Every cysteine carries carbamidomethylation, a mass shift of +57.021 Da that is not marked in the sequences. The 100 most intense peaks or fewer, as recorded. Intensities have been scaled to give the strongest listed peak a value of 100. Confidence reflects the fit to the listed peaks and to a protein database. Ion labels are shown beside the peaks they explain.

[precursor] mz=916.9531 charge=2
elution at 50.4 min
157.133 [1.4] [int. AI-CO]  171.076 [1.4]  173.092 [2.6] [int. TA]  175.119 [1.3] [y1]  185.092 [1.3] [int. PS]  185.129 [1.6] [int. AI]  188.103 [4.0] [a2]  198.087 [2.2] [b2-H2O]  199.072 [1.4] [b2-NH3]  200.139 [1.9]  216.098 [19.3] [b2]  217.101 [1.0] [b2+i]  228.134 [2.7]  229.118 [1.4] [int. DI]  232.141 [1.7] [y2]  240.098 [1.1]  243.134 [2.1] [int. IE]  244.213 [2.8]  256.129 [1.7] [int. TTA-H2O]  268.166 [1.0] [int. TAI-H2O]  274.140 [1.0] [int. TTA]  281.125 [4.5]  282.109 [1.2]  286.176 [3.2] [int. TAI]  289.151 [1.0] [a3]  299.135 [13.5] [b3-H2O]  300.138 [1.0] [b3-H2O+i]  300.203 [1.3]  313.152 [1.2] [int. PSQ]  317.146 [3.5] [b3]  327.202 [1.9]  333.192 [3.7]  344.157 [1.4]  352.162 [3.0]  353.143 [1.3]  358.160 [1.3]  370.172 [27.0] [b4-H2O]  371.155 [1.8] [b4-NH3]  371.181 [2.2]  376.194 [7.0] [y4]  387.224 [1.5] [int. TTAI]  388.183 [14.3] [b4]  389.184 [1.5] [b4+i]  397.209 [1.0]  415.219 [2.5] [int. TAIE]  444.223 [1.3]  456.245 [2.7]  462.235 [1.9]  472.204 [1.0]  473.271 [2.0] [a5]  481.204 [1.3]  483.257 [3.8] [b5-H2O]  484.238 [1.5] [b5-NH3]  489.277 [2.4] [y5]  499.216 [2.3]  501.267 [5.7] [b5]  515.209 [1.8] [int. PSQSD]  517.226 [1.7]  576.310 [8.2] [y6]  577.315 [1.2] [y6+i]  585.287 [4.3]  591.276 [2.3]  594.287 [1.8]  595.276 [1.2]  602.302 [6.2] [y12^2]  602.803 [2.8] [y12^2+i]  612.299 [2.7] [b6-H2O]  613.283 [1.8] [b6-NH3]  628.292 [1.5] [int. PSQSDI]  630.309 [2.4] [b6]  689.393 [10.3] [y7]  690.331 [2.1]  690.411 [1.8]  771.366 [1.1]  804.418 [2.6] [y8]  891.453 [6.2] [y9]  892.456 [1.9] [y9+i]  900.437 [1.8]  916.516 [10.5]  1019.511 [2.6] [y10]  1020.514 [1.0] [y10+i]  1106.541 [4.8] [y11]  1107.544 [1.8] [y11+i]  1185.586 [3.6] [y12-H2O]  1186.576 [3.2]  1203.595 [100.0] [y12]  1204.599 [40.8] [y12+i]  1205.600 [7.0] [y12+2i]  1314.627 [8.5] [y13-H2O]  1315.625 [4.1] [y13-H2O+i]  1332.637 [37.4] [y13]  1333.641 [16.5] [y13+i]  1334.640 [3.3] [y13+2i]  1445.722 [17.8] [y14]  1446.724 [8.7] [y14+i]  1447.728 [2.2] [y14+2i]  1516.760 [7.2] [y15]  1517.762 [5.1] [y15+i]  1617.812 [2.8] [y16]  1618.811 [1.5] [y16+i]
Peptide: NTTAIEPSQSDISIGSGR, confident
Elemental formula: C74H125N23O31
Calculated mass: 1831.8912 Da
Precursor error: +0.3 ppm
Protein match: NGG1-interacting factor 3, putative (EHI_161860, C4M6M9)
Organism: Entamoeba histolytica
Measured neutral mass: 1831.892 Da

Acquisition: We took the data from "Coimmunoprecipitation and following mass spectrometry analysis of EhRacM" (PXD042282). Material from Entamoeba histolytica HM-1:IMSS was analysed. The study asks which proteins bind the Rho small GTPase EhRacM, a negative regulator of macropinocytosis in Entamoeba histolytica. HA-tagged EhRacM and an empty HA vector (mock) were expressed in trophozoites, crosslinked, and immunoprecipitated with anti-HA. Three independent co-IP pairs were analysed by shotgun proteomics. The protease used was trypsin. Instrument = Orbitrap Fusion Lumos.